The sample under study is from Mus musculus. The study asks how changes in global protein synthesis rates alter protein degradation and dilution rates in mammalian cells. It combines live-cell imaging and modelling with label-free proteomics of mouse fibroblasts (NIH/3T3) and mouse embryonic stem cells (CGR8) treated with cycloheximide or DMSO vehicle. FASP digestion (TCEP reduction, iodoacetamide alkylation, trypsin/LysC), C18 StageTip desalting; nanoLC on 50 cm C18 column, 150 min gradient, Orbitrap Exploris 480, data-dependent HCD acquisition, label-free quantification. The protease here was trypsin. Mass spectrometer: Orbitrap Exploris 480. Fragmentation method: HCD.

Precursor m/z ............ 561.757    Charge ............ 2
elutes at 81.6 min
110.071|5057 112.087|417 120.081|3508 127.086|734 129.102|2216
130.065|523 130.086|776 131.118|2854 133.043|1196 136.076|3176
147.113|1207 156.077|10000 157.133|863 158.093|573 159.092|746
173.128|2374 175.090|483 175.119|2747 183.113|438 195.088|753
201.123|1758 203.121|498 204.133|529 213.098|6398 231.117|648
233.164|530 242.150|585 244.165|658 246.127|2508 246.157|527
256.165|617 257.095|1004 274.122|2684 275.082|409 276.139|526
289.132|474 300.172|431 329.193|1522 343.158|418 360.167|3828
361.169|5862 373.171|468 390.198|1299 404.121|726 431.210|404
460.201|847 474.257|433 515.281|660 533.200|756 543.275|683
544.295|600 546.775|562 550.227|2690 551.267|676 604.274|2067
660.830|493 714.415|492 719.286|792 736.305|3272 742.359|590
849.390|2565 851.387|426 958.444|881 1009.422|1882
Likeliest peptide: IC(+57.02)LWC(+57.02)NEK
Conf.: confident
Monoisotopic mass: 1121.4998 Da; Share of listed intensity explained: 27%; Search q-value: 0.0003; Neutral mass: 1121.499 Da
Identified fragments:
110.071|5057(?) 112.087|417(?) 120.081|3508(?) 127.086|734(?) 129.102|2216(y1-H2O)
130.065|523(?) 130.086|776(y1-NH3) 131.118|2854(?) 133.043|1196(Imm-C(cam)) 136.076|3176(?)
147.113|1207(y1) 156.077|10000(?) 157.133|863(?) 158.093|573(?) 159.092|746(Imm-W)
173.128|2374(?) 175.090|483(?) 175.119|2747(?) 183.113|438(?) 195.088|753(?)
201.123|1758(?) 203.121|498(?) 204.133|529(?) 213.098|6398(?) 231.117|648(?)
233.164|530(?) 242.150|585(?) 244.165|658(?) 246.127|2508(a2) 246.157|527(?)
256.165|617(?) 257.095|1004(?) 274.122|2684(b2) 275.082|409(?) 276.139|526(?)
289.132|474(?) 300.172|431(?) 329.193|1522(?) 343.158|418(?) 360.167|3828(?)
361.169|5862(?) 373.171|468(y3-NH3) 390.198|1299(y3) 404.121|726(int C(+57.02)NE) 431.210|404(?)
460.201|847(int C(+57.02)LW) 474.257|433(?) 515.281|660(?) 533.200|756(y4-NH3) 543.275|683(?)
544.295|600(?) 546.775|562(?) 550.227|2690(y4) 551.267|676(?) 604.274|2067(?)
660.830|493(?) 714.415|492(?) 719.286|792(y5-NH3) 736.305|3272(y5) 742.359|590(?)
849.390|2565(y6) 851.387|426(?) 958.444|881(?) 1009.422|1882(y7)